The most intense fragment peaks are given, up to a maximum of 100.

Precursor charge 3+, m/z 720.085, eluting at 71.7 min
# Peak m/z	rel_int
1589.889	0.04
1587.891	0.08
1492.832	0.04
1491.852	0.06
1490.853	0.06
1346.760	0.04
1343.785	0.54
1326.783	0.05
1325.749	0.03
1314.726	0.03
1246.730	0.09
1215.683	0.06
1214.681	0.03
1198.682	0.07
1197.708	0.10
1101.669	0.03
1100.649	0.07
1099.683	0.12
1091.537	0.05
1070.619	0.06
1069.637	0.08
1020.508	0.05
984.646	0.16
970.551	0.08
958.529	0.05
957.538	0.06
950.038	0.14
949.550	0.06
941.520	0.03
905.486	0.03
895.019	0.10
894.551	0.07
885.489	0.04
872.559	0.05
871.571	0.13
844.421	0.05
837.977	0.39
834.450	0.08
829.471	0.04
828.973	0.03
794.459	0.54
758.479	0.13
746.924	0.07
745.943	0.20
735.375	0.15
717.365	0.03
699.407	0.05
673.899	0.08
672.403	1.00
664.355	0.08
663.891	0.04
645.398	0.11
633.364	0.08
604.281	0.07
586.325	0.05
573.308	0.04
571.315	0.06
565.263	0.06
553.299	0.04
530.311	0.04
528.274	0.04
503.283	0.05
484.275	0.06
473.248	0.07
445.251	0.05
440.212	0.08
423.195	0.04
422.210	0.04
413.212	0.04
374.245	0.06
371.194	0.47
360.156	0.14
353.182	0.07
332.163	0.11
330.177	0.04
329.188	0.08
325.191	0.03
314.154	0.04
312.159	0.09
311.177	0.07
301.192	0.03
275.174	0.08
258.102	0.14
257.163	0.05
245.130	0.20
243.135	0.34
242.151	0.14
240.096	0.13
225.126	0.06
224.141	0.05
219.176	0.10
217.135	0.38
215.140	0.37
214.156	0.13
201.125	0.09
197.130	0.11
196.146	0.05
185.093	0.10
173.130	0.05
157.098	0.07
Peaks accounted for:
  275.174 y2 +QK
  374.245 y3 +V
  503.283 y4 +E
  645.398 y5 +K(me)
  758.479 y6 +L
  871.571 y7 +L
  984.646 y8 +L
  1099.683 y9 +D
  1246.730 y10 +F
  1343.785 y11 +P
  672.403 y11^2
  1490.853 y12 +F
  745.943 y12^2
  1587.891 y13 +P
  794.459 y13^2
  837.977 y14^2 +S
  243.135 b2 +IE
  371.194 b3 +Q
  484.275 b4 +L
  571.315 b5 +S
  257.163 y2-18
  1326.783 y11-17
  663.891 y11-17^2
  828.973 y14-18^2
  829.471 y14-17^2
  949.550 y16-18^2
  950.038 y16-17^2
  225.126 b2-18
  353.182 b3-18
  553.299 b5-18
  215.140 a2
  157.098 int(SP-28)
  173.130 int(LS-28)
  185.093 int(SP)
  201.125 int(LS)
  214.156 int(QL-28)
  217.135 int(PF-28)
  242.151 int(QL)
  245.130 int(PF)
  314.154 int(SPF-18)
  332.163 int(SPF)
  360.156 int(PFD)
  586.325 int(PFDLL)
  604.281 int(PFPFD)
  699.407 int(PFDLLL)
  717.365 int(PFPFDL)
  1491.852 y12 13C
Interpretation: IEQLSPFPFDLLLK(me)EVQK - strong
Theoretical neutral mass: 2157.2085 Da | Bond coverage: 15 of 17 | Residues whose order the peaks leave open: I1-E2, Q17-K18

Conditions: The sample originates from Homo sapiens. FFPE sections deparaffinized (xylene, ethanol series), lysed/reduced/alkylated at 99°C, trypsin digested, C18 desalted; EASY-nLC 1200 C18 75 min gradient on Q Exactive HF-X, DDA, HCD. Experimental condition: material: kidney biopsy, formalin-fixed paraffin-embedded; clinical group: focal segmental glomerulosclerosis (children). The proteins were cleaved with trypsin. Fragmentation = HCD.